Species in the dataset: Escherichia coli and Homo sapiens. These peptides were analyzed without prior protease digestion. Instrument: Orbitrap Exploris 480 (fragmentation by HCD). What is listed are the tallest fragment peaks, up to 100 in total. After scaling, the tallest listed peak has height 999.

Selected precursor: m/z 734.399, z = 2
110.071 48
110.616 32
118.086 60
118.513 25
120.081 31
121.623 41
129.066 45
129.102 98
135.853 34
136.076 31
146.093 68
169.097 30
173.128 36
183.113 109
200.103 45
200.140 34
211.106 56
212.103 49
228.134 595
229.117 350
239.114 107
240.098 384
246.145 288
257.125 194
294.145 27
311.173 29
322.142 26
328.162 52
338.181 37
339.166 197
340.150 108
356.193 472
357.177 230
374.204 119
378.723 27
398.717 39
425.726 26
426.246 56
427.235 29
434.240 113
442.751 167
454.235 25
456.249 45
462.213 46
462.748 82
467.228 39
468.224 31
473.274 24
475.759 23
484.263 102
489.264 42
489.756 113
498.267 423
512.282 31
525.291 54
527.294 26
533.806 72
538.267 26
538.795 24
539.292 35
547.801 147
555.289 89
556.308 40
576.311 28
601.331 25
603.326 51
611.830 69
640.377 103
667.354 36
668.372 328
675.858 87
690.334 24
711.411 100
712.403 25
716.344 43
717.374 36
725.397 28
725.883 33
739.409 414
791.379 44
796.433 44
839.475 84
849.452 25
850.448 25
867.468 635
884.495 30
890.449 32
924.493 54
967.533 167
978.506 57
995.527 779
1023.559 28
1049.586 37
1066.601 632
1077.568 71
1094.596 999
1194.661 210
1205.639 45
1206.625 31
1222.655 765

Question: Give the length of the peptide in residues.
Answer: Residues: 13.

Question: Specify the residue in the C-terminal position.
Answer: V (valine).

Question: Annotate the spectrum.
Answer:
- 118.086: y1
- 169.097: b2
- 200.103: internal AQ
- 228.134: y2-H2O
- 229.117: y2-NH3
- 246.145: y2
- 257.125: internal QQ
- 328.162: internal AQQ
- 356.193: y3-H2O
- 357.177: y3-NH3
- 374.204: y3
- 425.726: b8-NH3²⁺
- 426.246: b4
- 434.240: b8²⁺
- 456.249: y4-NH3
- 473.274: y4
- 489.264: b9-H2O²⁺
- 489.756: b9-NH3²⁺
- 498.267: b9²⁺
- 527.294: a5
- 538.267: b5-NH3
- 538.795: b10-H2O²⁺
- 539.292: b10-NH3²⁺
- 547.801: b10²⁺
- 555.289: b5
- 601.331: y5
- 611.830: b11²⁺
- 640.377: a6
- 668.372: b6
- 675.858: b12²⁺
- 711.411: a7
- 725.397: precursor-H2O²⁺
- 725.883: precursor-NH3²⁺
- 739.409: b7
- 839.475: a8
- 849.452: b8-H2O
- 850.448: b8-NH3
- 867.468: b8
- 967.533: a9
- 978.506: b9-NH3
- 995.527: b9
- 1066.601: a10
- 1077.568: b10-NH3
- 1094.596: b10
- 1194.661: a11
- 1205.639: b11-NH3
- 1222.655: b11

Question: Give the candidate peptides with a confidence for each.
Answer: APTRELAQQVQQV
Reliability: 99%
Alternatives: none found

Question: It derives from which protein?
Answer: Probable ATP-dependent RNA helicase DDX5 (DDX5, P17844, Homo sapiens), residues 174 to 186; the same sequence is also encoded elsewhere (other genes: 1).